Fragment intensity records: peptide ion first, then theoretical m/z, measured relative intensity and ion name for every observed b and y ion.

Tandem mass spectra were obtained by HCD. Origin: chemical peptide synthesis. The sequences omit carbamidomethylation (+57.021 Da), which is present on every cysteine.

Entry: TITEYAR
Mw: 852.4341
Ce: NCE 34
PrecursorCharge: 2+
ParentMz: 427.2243
masses: [175.119, 215.139, 246.156, 316.187, 320.158, 409.219, 445.229, 538.262, 639.310, 752.394]
heights: [25, 14, 4, 1, 2, 21, 1, 11, 100, 2]
ion: ["y1", "b2", "y2", "b3", "y5++", "y3", "b4", "y4", "y5", "y6"]

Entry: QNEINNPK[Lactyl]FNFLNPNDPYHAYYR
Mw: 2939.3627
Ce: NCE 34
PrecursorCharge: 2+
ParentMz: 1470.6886
masses: [175.119, 372.151, 501.246, 572.283, 709.342, 969.458, 1295.580, 1409.623]
heights: [13, 9, 11, 15, 10, 100, 19, 9]
ion: ["y1", "b3", "y3", "y4", "y5", "y7", "y10", "y11"]

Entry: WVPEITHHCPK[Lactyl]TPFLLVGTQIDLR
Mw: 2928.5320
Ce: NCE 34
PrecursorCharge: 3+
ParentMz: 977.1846
masses: [175.119, 286.155, 288.203, 403.230, 516.314, 644.373, 686.403, 745.420, 802.442, 863.441, 885.512, 901.510, 1000.500, 1014.594, 1127.678, 1274.747, 1371.799, 1472.847, 1770.016]
heights: [26, 22, 94, 7, 5, 6, 2, 7, 100, 5, 2, 77, 6, 58, 31, 7, 77, 14, 23]
ion: ["y1", "b2", "y2", "y3", "y4", "y5", "y12++", "y6", "y7", "b7", "y15++", "y8", "b8", "y9", "y10", "y11", "y12", "y13", "y15"]

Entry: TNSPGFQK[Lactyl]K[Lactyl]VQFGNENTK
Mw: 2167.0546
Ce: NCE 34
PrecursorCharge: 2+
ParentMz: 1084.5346
masses: [147.113, 216.098, 362.203, 491.246, 605.289, 662.310, 809.379, 856.436, 933.473, 937.437, 1036.506, 1236.622, 1436.738, 1564.797]
heights: [12, 46, 52, 20, 20, 67, 100, 46, 40, 52, 86, 44, 33, 13]
ion: ["y1", "b2", "y3", "y4", "y5", "y6", "y7", "y13++", "y15++", "y8", "y9", "y10", "y11", "y12"]

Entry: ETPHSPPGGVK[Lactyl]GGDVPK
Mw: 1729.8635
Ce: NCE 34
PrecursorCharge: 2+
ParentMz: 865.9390
masses: [147.113, 231.098, 244.166, 343.234, 458.261, 465.209, 552.241, 590.322, 750.894, 772.420, 801.418, 985.531, 1082.584, 1179.637, 1266.669, 1388.644, 1403.728]
heights: [12, 4, 61, 9, 4, 13, 17, 11, 10, 8, 60, 10, 26, 100, 27, 6, 5]
ion: ["y1", "b2", "y2", "y3", "y4", "b4", "b5", "y12++", "y15++", "y7", "y16++", "y10", "y11", "y12", "y13", "b14", "y14"]

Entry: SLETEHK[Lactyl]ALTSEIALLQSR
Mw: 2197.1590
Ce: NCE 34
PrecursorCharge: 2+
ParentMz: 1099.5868
masses: [175.119, 201.123, 262.151, 330.166, 390.210, 431.214, 503.294, 560.256, 616.378, 687.415, 697.315, 800.499, 819.962, 897.431, 929.541, 968.468, 1016.573, 1081.552, 1117.621, 1230.705, 1301.742, 1501.858, 1582.796, 1638.917, 1767.960]
heights: [22, 19, 4, 10, 11, 4, 12, 6, 11, 13, 34, 14, 20, 33, 4, 26, 24, 15, 46, 51, 100, 53, 4, 14, 5]
ion: ["y1", "b2", "y2", "b3", "y3", "b4", "y4", "b5", "y5", "y6", "b6", "y7", "y14++", "b7", "y8", "b8", "y9", "b9", "y10", "y11", "y12", "y13", "b14", "y14", "y15"]

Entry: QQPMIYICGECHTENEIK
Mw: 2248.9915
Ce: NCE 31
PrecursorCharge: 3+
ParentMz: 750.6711
masses: [147.113, 257.124, 260.197, 354.177, 435.719, 485.218, 503.282, 515.735, 608.767, 688.782, 733.373, 745.324, 759.320, 761.365, 826.856, 870.432, 883.398, 948.918, 997.444, 1030.462, 1034.480, 1159.505, 1216.526, 1376.557, 1489.641, 1652.704]
heights: [100, 68, 59, 5, 3, 3, 35, 9, 1, 23, 55, 28, 1, 2, 33, 16, 11, 8, 32, 3, 2, 8, 20, 27, 6, 1]
ion: ["y1", "b2", "y2", "b3", "y7++", "b4", "y4", "y8++", "y10++", "y11++", "y6", "y12++", "b12++", "b6", "y13++", "y7", "y14++", "y15++", "y16++", "y8", "b8", "y9", "y10", "y11", "y12", "y13"]

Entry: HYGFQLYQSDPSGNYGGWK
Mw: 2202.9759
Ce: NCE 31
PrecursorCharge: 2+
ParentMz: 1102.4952
masses: [147.113, 301.130, 333.192, 358.151, 390.214, 447.235, 505.219, 610.298, 633.278, 648.286, 712.318, 724.341, 740.828, 746.362, 781.363, 797.850, 868.395, 879.381, 907.892, 909.425, 923.923, 936.403, 952.434, 965.448, 1033.966, 1037.484, 1080.474, 1124.516, 1167.506, 1239.543, 1295.565, 1336.596, 1458.628, 1480.649, 1571.713, 1594.692, 1699.771, 1757.755, 1814.777, 1846.839, 1871.798, 1903.861]
heights: [13, 76, 11, 11, 11, 26, 15, 15, 21, 1, 2, 7, 1, 32, 11, 1, 7, 1, 1, 18, 1, 2, 1, 100, 2, 15, 15, 8, 16, 49, 8, 2, 8, 1, 6, 5, 3, 3, 1, 1, 2, 6]
ion: ["y1", "b2", "y2", "b3", "y3", "y4", "b4", "y5", "b5", "y12++", "b12++", "y6", "b13++", "b6", "y7", "b14++", "y8", "b15++", "b16++", "b7", "y16++", "b17++", "y17++", "y9", "y18++", "b8", "y10", "b9", "y11", "b10", "y12", "b11", "y13", "b13", "y14", "b14", "y15", "b15", "b16", "y16", "b17", "y17"]

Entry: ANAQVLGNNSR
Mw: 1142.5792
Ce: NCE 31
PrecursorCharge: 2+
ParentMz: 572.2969
masses: [175.119, 186.087, 257.124, 262.151, 330.675, 376.194, 385.183, 444.238, 484.251, 490.237, 547.258, 597.336, 660.342, 759.411, 882.443, 887.469, 958.506, 969.475, 1072.549]
heights: [17, 60, 35, 4, 1, 4, 10, 1, 10, 7, 72, 1, 100, 52, 1, 25, 18, 1, 1]
ion: ["y1", "b2", "b3", "y2", "y6++", "y3", "b4", "y8++", "b5", "y4", "y5", "b6", "y6", "y7", "b9", "y8", "y9", "b10", "y10"]